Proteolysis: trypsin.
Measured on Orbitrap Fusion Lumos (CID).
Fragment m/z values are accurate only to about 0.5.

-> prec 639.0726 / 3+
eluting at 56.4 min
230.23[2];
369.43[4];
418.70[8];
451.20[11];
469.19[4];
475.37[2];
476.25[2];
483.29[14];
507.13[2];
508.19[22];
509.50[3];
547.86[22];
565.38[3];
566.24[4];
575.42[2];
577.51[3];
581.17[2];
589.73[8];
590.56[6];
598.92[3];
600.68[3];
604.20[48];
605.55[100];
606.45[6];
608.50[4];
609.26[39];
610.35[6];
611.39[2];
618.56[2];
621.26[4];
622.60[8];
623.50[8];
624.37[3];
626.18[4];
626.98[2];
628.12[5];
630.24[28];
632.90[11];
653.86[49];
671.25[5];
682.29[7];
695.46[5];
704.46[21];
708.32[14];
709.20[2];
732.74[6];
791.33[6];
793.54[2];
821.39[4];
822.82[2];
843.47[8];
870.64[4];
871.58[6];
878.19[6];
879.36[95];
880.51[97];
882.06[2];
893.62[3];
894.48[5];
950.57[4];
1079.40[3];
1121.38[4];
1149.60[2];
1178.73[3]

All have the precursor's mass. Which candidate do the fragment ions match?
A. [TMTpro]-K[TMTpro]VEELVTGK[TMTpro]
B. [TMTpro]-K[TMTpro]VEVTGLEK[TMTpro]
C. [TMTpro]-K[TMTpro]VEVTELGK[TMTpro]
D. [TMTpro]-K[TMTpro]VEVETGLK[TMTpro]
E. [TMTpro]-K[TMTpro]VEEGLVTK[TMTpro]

Answer A: [TMTpro]-K[TMTpro]VEELVTGK[TMTpro]. Number of matched b and y ions: 18 for A, 10 for B, 13 for C, 11 for D and 14 for E.

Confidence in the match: 0.99
Peak labels:
y(1) 451.20
y(2) 508.19
y(3) 609.26
y(4) 708.32
y(5) 821.39
y(6) 950.57
y(7) 1079.40
y(8) 1178.73
y(8)++ 589.73
b(3)++ 483.29
b(4)++ 547.86
b(5)++ 604.20
b(6)++ 653.86
b(7)++ 704.46
parent-H2O+++ 632.90
y(3) isotope 610.35
y(4) isotope 709.20